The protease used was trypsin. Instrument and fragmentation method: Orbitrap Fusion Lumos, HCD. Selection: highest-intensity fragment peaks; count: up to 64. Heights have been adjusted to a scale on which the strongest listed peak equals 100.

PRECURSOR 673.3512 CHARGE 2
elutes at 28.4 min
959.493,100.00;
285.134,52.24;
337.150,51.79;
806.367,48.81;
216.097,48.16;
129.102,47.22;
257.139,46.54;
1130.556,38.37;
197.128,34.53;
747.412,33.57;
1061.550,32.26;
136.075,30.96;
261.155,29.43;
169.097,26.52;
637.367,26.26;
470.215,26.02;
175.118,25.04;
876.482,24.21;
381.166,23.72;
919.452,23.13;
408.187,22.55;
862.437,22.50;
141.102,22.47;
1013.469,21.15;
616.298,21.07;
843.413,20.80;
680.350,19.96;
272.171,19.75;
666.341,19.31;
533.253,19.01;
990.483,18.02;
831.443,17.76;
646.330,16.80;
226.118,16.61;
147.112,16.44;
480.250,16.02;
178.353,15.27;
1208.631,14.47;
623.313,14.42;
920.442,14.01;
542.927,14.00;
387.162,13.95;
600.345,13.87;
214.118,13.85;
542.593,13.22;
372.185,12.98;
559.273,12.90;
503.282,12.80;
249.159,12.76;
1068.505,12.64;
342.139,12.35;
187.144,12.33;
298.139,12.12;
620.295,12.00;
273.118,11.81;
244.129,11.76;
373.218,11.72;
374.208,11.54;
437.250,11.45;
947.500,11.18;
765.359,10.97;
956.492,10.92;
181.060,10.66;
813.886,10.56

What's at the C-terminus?
K, lysine.

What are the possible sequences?
1. HFNAPIYLENK, 99%

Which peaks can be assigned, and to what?
y1-18 at 129.10; immonium Y at 136.08; y1 at 147.11; y2-17 at 244.13; a2 at 257.14; y2 at 261.16; b2 at 285.13; y3-18 at 372.19; internal PIY at 374.21; b3-18 at 381.17; b4 at 470.22; y4 at 503.28; y5 at 666.34; b6 at 680.35; b7 at 843.41; y7 at 876.48; b8 at 956.49; y9 at 1061.55; b9-17 at 1068.51; y10 at 1208.63